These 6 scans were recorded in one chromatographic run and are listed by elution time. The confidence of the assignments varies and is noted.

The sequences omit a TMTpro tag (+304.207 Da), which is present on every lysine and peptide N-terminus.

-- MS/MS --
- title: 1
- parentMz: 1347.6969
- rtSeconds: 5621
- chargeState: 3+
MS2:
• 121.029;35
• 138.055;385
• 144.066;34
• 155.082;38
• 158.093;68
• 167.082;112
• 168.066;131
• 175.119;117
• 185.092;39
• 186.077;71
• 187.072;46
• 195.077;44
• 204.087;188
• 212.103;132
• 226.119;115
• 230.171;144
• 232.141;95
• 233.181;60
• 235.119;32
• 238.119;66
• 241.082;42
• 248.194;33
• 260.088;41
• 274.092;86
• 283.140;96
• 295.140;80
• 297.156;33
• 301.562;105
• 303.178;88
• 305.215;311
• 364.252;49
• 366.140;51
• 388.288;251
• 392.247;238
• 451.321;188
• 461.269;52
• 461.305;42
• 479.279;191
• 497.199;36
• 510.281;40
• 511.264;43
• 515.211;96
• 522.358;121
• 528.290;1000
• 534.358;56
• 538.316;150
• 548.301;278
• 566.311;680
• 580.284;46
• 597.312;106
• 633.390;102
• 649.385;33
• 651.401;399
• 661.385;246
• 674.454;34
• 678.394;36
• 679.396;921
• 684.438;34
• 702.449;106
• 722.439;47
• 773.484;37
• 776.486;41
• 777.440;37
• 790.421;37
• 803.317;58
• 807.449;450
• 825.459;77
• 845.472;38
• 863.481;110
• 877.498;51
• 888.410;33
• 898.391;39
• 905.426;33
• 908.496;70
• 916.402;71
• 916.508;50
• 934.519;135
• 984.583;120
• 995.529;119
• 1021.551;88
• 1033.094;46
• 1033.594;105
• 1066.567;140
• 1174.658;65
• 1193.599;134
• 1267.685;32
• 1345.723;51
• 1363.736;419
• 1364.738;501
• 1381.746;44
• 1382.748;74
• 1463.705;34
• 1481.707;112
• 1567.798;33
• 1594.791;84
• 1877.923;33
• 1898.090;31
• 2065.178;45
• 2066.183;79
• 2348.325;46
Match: SSSLPSASGDSSNLPNAPATKPSIASTPLS[+79.9663]PQAGR at M+2 98%
Share of listed intensity explained: 70% | Measured neutral mass: 4040.069 Da (M+2 peak)
Labelled peaks:
* 158.093 = y1-NH3
* 167.082 = PS-H2O internal
* 175.119 = y1
* 185.092 = PS internal
* 212.103 = PN internal
* 226.119 = PQ internal
* 232.141 = y2
* 260.088 = SGD internal
* 283.140 = PNA internal
* 297.156 = PQA internal
* 303.178 = y3
* 305.215 = intact tag
* 364.252 = a1
* 392.247 = b1
* 461.269 = b2-H2O
* 479.279 = b2
* 511.264 = y5-NH3
* 515.211 = PSASGD internal
* 528.290 = y5
* 534.358 = TK internal
* 538.316 = a3
* 548.301 = b3-H2O
* 566.311 = b3
* 597.312 = y6-H3PO4
* 651.401 = a4
* 661.385 = b4-H2O
* 679.396 = b4
* 702.449 = PATK internal
* 807.449 = y8-H3PO4
* 845.472 = b6-H2O
* 863.481 = b6
* 905.426 = y8
* 908.496 = y9-H3PO4
* 916.508 = b7-H2O
* 934.519 = b7
* 995.529 = y10-H3PO4
* 1021.551 = b8
* 1033.094 = y18-H3PO4++
* 1033.594 = y18-H3PO4++ isotope
* 1066.567 = y11-H3PO4
* 1193.599 = b10
* 1363.736 = y14-H3PO4
* 1364.738 = y14-H3PO4 isotope
* 1463.705 = b13-H2O
* 1481.707 = b13
* 1594.791 = b14
* 2065.178 = y18-H3PO4
* 2066.183 = y18-H3PO4 isotope

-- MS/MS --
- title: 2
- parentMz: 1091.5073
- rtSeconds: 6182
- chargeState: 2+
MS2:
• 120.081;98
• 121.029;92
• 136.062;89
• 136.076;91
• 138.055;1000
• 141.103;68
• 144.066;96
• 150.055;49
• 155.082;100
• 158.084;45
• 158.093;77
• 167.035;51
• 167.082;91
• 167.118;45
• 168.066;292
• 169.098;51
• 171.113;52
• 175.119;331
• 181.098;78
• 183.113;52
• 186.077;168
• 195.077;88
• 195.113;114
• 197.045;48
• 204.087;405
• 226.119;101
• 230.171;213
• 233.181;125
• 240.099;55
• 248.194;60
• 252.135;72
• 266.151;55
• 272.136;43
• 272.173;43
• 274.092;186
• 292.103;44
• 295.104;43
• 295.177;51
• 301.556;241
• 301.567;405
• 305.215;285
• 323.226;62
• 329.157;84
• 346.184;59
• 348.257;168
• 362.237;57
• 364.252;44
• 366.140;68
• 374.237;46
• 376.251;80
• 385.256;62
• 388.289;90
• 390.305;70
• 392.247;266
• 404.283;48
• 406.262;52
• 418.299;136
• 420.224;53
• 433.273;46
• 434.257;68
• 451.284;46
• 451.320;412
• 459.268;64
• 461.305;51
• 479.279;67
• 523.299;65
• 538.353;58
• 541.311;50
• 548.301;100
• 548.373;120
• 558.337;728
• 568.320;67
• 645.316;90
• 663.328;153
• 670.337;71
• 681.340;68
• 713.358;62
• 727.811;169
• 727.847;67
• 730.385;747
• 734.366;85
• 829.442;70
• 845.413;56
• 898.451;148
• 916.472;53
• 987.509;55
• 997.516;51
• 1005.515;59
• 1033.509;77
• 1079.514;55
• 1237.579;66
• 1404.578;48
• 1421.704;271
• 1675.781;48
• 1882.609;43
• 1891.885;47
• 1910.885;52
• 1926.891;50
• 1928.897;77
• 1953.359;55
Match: SSSDALS[+79.9663]ASFN[+0.9840]GDVLGNR 90%
Share of listed intensity explained: 30% | Measured neutral mass: 2181.000 Da
Labelled peaks:
* 120.081 = immonium F
* 158.093 = y1-NH3
* 175.119 = y1
* 272.136 = y2-NH3
* 305.215 = intact tag
* 329.157 = y3-NH3
* 346.184 = y3
* 364.252 = a1
* 392.247 = b1
* 451.284 = a2
* 459.268 = y4
* 479.279 = b2
* 541.311 = y5-NH3
* 548.301 = b3-H2O
* 558.337 = y5
* 663.328 = b4-H2O
* 681.340 = b4
* 713.358 = y7-NH3
* 730.385 = y7
* 734.366 = b5-H2O
* 845.413 = y8
* 1005.515 = b8-H3PO4
* 1079.514 = y10

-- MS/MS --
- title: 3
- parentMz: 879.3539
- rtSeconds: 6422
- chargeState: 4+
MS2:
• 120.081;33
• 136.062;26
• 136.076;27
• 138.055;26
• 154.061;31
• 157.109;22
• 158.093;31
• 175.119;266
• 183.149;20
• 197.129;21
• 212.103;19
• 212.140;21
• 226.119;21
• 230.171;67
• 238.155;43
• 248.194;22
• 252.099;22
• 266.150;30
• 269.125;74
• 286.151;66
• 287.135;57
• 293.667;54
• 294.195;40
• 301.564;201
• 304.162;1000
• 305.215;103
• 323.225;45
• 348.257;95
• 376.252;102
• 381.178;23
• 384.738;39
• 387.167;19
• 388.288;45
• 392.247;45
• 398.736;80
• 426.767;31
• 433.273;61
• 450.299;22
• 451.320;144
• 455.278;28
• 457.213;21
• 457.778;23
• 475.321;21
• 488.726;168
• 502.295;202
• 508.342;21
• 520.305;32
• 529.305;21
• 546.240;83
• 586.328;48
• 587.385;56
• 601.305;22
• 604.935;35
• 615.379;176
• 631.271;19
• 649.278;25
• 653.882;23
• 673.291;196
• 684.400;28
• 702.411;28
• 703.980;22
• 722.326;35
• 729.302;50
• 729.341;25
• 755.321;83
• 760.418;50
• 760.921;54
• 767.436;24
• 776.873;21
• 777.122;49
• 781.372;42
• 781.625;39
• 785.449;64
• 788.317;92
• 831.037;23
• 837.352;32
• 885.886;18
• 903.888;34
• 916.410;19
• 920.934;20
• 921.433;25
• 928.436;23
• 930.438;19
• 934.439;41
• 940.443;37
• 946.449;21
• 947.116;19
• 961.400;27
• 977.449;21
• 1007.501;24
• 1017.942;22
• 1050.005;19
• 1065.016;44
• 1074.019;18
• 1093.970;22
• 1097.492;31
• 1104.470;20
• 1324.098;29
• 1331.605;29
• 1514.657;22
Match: AGSIS[+79.9663]T[+79.9663]LDS[+79.9663]LDFARYS[+79.9663]DDGNRETDER 15%; else AGSIS[+79.9663]T[+79.9663]LDSLDFARY[+79.9663]S[+79.9663]DDGNRETDER 10%; else AGS[+79.9663]IST[+79.9663]LDS[+79.9663]LDFARYS[+79.9663]DDGNRETDER 10%; else AGSIS[+79.9663]T[+79.9663]LDS[+79.9663]LDFARY[+79.9663]SDDGNRETDER 10%
Measured neutral mass: 3513.386 Da
Labelled peaks, assuming the first:
* 120.081 = immonium F
* 136.076 = immonium Y
* 157.109 = y1-H2O
* 158.093 = y1-NH3
* 175.119 = y1
* 286.151 = y2-H2O
* 287.135 = y2-NH3
* 304.162 = y2
* 305.215 = intact tag
* 348.257 = a1
* 376.252 = b1
* 433.273 = b2
* 457.213 = GNRE internal
* 488.726 = y8++
* 502.295 = b3-H2O
* 520.305 = b3
* 546.240 = y9++
* 615.379 = b4-H2O
* 631.271 = y5-H2O
* 649.278 = y5
* 702.411 = b5-H3PO4

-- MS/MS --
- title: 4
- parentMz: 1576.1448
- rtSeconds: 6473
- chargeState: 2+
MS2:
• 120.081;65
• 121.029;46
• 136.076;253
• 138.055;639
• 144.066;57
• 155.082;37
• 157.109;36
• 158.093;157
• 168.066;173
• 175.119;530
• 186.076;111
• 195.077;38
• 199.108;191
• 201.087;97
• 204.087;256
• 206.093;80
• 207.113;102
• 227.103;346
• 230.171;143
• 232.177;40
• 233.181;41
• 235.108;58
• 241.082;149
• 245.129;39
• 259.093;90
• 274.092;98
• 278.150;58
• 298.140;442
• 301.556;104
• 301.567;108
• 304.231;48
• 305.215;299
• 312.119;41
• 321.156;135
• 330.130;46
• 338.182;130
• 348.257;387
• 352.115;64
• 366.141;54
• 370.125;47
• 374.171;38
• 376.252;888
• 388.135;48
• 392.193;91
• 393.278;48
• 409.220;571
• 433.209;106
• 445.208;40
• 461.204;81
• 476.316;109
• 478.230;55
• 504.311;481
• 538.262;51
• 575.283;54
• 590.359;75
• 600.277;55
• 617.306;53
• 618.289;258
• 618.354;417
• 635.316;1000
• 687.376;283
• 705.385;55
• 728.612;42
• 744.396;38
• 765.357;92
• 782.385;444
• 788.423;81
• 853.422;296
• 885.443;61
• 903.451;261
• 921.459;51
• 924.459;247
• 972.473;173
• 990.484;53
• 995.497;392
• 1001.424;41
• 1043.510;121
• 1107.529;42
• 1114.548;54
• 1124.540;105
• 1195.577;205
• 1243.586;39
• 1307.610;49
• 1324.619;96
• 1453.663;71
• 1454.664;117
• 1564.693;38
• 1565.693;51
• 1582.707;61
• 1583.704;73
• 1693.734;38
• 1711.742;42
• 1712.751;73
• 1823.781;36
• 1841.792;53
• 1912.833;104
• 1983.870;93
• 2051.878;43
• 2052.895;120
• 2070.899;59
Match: AQNST[+79.9663]DS[+79.9663]AAEEEEEAEAAAFPEAYR at M+1 95%; else AQNS[+79.9663]TDS[+79.9663]AAEEEEEAEAAAFPEAYR at M+1 5%
Share of listed intensity explained: 76% | Measured neutral mass: 3150.275 Da (M+1 peak)
Labelled peaks, assuming the first:
* 120.081 = immonium F
* 136.076 = immonium Y
* 157.109 = y1-H2O
* 158.093 = y1-NH3
* 175.119 = y1
* 199.108 = PE-CO internal
* 201.087 = AE internal
* 207.113 = AY-CO internal
* 227.103 = PE internal
* 235.108 = AY internal
* 241.082 = EE-H2O internal
* 245.129 = FP internal
* 259.093 = EE internal
* 298.140 = PEA internal
* 305.215 = intact tag
* 312.119 = AEE-H2O internal
* 321.156 = y2-NH3
* 330.130 = AEE internal
* 338.182 = y2
* 348.257 = a1
* 370.125 = EEE-H2O internal
* 374.171 = FPE internal
* 376.252 = b1
* 388.135 = EEE internal
* 392.193 = y3-NH3
* 409.220 = y3
* 445.208 = AFPE internal
* 461.204 = PEAY internal
* 476.316 = a2
* 504.311 = b2
* 538.262 = y4
* 590.359 = a3
* 617.306 = y5-H2O
* 618.289 = y5-NH3
* 618.354 = b3
* 635.316 = y5
* 687.376 = b4-H2O
* 705.385 = b4
* 765.357 = y6-NH3
* 782.385 = y6
* 788.423 = b5-H3PO4
* 853.422 = y7
* 903.451 = b6-H3PO4
* 924.459 = y8
* 995.497 = y9
* 1001.424 = b6
* 1124.540 = y10
* 1195.577 = y11
* 1324.619 = y12
* 1453.663 = y13
* 1454.664 = y13 isotope
* 1564.693 = y14-H2O
* 1565.693 = y14-H2O isotope
* 1582.707 = y14
* 1583.704 = y14 isotope
* 1693.734 = y15-H2O
* 1711.742 = y15
* 1712.751 = y15 isotope
* 2051.878 = y19-H3PO4
* 2052.895 = y19-H3PO4 isotope

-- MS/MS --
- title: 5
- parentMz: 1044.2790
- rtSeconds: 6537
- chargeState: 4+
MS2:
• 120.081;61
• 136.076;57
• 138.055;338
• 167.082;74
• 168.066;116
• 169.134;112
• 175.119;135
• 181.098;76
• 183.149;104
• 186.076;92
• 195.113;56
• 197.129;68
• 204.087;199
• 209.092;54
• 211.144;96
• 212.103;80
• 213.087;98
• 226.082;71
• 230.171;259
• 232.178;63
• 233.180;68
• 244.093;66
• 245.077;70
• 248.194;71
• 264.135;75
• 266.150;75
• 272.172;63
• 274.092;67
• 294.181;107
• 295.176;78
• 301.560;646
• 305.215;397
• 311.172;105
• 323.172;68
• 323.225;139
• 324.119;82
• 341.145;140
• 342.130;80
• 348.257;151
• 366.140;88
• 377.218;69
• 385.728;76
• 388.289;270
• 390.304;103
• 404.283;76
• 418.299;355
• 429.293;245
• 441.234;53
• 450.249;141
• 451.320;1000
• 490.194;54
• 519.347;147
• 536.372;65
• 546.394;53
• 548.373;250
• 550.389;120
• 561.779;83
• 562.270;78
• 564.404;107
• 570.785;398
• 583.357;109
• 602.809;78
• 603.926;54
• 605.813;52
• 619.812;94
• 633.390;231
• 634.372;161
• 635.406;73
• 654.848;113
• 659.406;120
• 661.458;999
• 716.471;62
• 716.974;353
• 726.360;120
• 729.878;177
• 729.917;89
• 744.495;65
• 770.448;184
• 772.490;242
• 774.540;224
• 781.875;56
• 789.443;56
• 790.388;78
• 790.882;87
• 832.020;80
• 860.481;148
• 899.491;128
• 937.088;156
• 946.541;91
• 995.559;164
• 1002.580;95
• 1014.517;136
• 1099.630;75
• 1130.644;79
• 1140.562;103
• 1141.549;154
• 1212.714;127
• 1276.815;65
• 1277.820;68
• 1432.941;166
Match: ITNHEDGS[+79.9663]PVNEPNETT[+79.9663]PLTEPEKLPLK at M+2 75%; else ITNHEDGS[+79.9663]PVNEPNET[+79.9663]TPLTEPEKLPLK at M+2 20%
Measured neutral mass: 4173.087 Da (M+2 peak)
Labelled peaks, assuming the first:
* 305.215 = intact tag
* 311.172 = PVN internal
* 341.145 = NEP internal
* 377.218 = b4-NH3++
* 385.728 = b4++
* 390.304 = a1
* 418.299 = b1
* 441.234 = PLTE internal
* 450.249 = b5++
* 451.320 = y1
* 519.347 = b2
* 546.394 = y2-H2O
* 564.404 = y2
* 570.785 = b8-H3PO4++
* 603.926 = y5++
* 633.390 = b3
* 659.406 = PEK internal
* 661.458 = y3
* 716.974 = y7++
* 770.448 = b4
* 772.490 = y8-H2O++
* 774.540 = y4
* 790.388 = b12-H3PO4++
* 832.020 = y9++
* 899.491 = b5
* 937.088 = y11++
* 1014.517 = b6
* 1140.562 = b8-H3PO4
* 1432.941 = y7

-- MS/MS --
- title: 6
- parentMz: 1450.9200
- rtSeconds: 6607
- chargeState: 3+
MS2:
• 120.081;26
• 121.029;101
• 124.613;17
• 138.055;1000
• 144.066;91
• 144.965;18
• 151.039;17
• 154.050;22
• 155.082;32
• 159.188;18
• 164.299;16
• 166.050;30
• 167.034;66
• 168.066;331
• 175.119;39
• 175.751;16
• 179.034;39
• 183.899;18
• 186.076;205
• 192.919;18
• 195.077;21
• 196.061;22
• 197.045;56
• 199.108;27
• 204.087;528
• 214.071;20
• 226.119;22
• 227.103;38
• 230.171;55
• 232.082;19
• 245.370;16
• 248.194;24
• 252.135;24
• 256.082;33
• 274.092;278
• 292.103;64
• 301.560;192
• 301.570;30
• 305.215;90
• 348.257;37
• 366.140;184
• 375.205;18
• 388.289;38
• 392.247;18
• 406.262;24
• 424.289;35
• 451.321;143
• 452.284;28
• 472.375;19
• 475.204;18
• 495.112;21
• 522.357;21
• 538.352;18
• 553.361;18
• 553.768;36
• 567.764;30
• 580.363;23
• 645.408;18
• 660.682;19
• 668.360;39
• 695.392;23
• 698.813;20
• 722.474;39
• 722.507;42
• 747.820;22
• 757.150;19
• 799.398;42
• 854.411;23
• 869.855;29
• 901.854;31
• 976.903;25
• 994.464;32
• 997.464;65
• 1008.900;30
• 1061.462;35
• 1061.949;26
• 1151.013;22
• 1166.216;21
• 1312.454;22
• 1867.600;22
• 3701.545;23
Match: FSEMM[+15.9949]DHMGGDEDVDLPEVDGADDDSQDS[+79.9663]DDEK at M+1 70%; else FSEMM[+15.9949]DHMGGDEDVDLPEVDGADDDS[+79.9663]QDSDDEK at M+1 15%
Measured neutral mass: 4349.738 Da (M+1 peak)
Labelled peaks, assuming the first:
* 120.081 = immonium F
* 305.215 = intact tag
* 424.289 = a1
* 451.321 = y1
* 452.284 = b1
* 580.363 = y2
* 668.360 = b3
* 695.392 = y3
* 799.398 = b4
* 901.854 = b13++
* 994.464 = y6-H3PO4
* 997.464 = b6-CH4SO
* 1008.900 = b15++
* 1061.462 = b6
* 1061.949 = y17-H3PO4++

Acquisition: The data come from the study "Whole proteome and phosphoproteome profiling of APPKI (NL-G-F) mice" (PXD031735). The sample under study is from Mus musculus. Brain proteome and phosphoproteome of APP knock-in (NL-G-F) mice were profiled with TMT labelling and compared with wild type controls to understand molecular changes in amyloid pathology. The sample: material: brain. The peptides result from digestion with trypsin. Mass spectrometer: Q Exactive HF. Fragmentation method: HCD.